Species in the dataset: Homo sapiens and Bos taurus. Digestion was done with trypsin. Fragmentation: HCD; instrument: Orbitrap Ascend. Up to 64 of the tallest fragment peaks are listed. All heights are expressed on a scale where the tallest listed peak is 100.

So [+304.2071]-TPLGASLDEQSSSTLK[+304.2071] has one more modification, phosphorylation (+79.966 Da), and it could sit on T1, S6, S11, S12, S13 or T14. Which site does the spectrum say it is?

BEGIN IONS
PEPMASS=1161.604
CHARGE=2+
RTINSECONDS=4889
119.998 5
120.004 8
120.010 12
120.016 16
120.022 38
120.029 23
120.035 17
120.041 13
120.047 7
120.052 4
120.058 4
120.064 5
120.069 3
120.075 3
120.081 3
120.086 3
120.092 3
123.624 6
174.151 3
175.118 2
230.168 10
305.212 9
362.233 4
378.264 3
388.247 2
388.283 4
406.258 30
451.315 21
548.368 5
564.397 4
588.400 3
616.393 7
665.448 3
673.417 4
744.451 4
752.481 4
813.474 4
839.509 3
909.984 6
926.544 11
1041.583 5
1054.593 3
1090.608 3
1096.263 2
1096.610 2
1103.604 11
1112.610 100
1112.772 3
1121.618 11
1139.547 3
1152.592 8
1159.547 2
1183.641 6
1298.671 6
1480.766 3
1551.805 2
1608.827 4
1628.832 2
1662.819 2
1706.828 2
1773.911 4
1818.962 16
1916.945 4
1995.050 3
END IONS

There is a fit between b1 at 406.258, b3 at 616.393 and b4 at 673.417 and S6, and none between b1 at 406.258, b3 at 616.393 and b4 at 673.417 and T1. Judged by y6 at 926.544, y7 at 1054.593 and y8 at 1183.641, the fit is to S6 and not to S11. A fit to y6 at 926.544, y7 at 1054.593 and y8 at 1183.641 is obtained with S6 and not with S12. The modification is placed on S6, which gives [+304.2071]-TPLGAS[+79.9663]LDEQSSSTLK[+304.2071].

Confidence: confident, 99%
What each peak is: whole tag = 305.212, a1 = 378.264, b1 = 406.258, y1 = 451.315, y2 = 564.397, a3 = 588.400, b3 = 616.393, y3 = 665.448, b4 = 673.417, b5 = 744.451, y4 = 752.481, b6-H3PO4 = 813.474, y5 = 839.509, y15-H3PO4++ = 909.984, y6 = 926.544, b8-H3PO4 = 1041.583, y7 = 1054.593, parent-H3PO4++ = 1112.610, b8 = 1139.547, parent-H2O++ = 1152.592, y8 = 1183.641, y9 = 1298.671, y11-H3PO4 = 1480.766, y12-H3PO4 = 1551.805, y13-H3PO4 = 1608.827, y13 = 1706.828, b15-H3PO4 = 1773.911, y15-H3PO4 = 1818.962, y15 = 1916.945